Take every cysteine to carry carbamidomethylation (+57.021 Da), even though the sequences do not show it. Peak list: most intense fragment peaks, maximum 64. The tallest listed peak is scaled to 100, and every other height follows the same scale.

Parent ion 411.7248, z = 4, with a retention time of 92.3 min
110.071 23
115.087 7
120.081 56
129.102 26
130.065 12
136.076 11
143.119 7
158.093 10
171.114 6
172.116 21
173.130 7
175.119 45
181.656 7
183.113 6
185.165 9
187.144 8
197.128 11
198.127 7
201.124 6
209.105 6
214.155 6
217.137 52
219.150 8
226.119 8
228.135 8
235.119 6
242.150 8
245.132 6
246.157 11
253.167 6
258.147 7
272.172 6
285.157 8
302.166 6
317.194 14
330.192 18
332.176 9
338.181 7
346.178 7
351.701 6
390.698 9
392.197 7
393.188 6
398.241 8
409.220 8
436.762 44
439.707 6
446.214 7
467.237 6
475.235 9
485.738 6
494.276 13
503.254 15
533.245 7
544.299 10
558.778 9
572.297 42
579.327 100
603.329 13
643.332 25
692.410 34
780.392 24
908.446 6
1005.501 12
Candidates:
* IGVQLQPQHAPHYR | 99%
Elemental formula: C74H114N24O19 | Calculated monoisotopic mass: 1642.8692 Da | Source protein: Possible oxidoreductase (Rv0044c, P71701) | Location: 13-26 | Organism: Mycobacterium tuberculosis | Residues whose order the peaks leave open: I1-G2, V3-Q4, L5-Q6
Annotated peaks:
110.071 23 immonium H
115.087 7 unassigned
120.081 56 unassigned
129.102 26 unassigned
130.065 12 unassigned
136.076 11 immonium Y
143.119 7 a2
158.093 10 y1-NH3
171.114 6 b2
172.116 21 unassigned
173.130 7 unassigned
175.119 45 y1
181.656 7 unassigned
183.113 6 unassigned
185.165 9 unassigned
187.144 8 unassigned
197.128 11 unassigned
198.127 7 unassigned
201.124 6 unassigned
209.105 6 unassigned
214.155 6 unassigned
217.137 52 unassigned
219.150 8 unassigned
226.119 8 unassigned
228.135 8 unassigned
235.119 6 unassigned
242.150 8 unassigned
245.132 6 unassigned
246.157 11 unassigned
253.167 6 unassigned
258.147 7 unassigned
272.172 6 unassigned
285.157 8 internal GVQ
302.166 6 unassigned
317.194 14 unassigned
330.192 18 unassigned
332.176 9 unassigned
338.181 7 y2
346.178 7 unassigned
351.701 6 unassigned
390.698 9 y6^2
392.197 7 unassigned
393.188 6 unassigned
398.241 8 b4
409.220 8 unassigned
436.762 44 unassigned
439.707 6 unassigned
446.214 7 y7-NH3^2
467.237 6 unassigned
475.235 9 y3
485.738 6 unassigned
494.276 13 unassigned
503.254 15 y8^2
533.245 7 unassigned
544.299 10 unassigned
558.778 9 y9-NH3^2
572.297 42 y4
579.327 100 unassigned
603.329 13 unassigned
643.332 25 y5
692.410 34 unassigned
780.392 24 y6
908.446 6 y7
1005.501 12 y8

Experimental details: The sample under study is from Mycobacterium tuberculosis H37Rv. Digestion was done with trypsin. Recorded on Orbitrap Eclipse.